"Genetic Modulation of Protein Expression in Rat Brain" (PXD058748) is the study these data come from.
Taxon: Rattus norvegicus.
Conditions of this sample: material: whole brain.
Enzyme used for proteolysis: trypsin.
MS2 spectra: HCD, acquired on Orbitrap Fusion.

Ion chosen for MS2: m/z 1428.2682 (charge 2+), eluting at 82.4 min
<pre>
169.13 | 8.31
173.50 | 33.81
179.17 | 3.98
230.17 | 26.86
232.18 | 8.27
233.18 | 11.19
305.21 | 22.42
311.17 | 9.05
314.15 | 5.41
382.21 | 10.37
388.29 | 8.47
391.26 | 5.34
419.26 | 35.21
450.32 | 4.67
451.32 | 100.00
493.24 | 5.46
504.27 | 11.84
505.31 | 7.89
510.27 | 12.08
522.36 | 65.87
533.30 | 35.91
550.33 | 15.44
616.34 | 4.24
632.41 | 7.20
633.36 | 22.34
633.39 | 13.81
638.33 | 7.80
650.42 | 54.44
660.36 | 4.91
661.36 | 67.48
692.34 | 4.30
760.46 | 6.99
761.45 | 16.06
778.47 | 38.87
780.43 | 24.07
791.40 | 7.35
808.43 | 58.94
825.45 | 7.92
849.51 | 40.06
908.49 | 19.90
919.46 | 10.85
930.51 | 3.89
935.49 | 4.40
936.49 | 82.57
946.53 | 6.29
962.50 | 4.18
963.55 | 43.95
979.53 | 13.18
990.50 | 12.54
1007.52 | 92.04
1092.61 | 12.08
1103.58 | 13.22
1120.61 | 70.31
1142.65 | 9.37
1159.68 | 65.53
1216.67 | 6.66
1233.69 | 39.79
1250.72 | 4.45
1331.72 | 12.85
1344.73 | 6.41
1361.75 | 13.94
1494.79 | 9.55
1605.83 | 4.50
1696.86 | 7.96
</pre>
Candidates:
- (+304.21)-NNQFQALLQYGDPVNAQQAK(+304.21) [99%]
Modifications: a TMTpro tag on the N-terminus and a TMTpro tag on K20
Calculated mass: 2854.5223 Da
Precursor mass error: -0.2 ppm
Explained intensity: 87%
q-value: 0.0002
Taxon: Rattus norvegicus
Observed mass: 2854.522 Da
Assignments: y1 at 451.32, y2 at 522.36, y3 at 650.42, y4 at 778.47, y5 at 849.51, y6 at 963.55, y8 at 1159.68, y10 at 1331.72, y11 at 1494.79, b1 at 419.26, b2 at 533.30, b3 at 661.36, b4 at 808.43, b5 at 936.49, b6 at 1007.52, b7 at 1120.61, b8 at 1233.69, b9 at 1361.75, b12 at 1696.86, y3-H2O at 632.41, y3-NH3 at 633.39, y4-H2O at 760.46, y4-NH3 at 761.45, y6-NH3 at 946.53, y8-NH3 at 1142.65, y12-NH3 at 1605.83, b4-NH3 at 791.40, b5-NH3 at 919.46, b6-NH3 at 990.50, b7-NH3 at 1103.58, b8-NH3 at 1216.67, b9-NH3 at 1344.73, a1 at 391.26, a2 at 505.31, a3 at 633.36, a4 at 780.43, a5 at 908.49, a6 at 979.53, a7 at 1092.61, internal PVN at 311.17, internal NAQ at 314.15, internal PVNA at 382.21, internal PVNAQ at 510.27, internal PVNAQQ at 638.33, whole tag at 305.21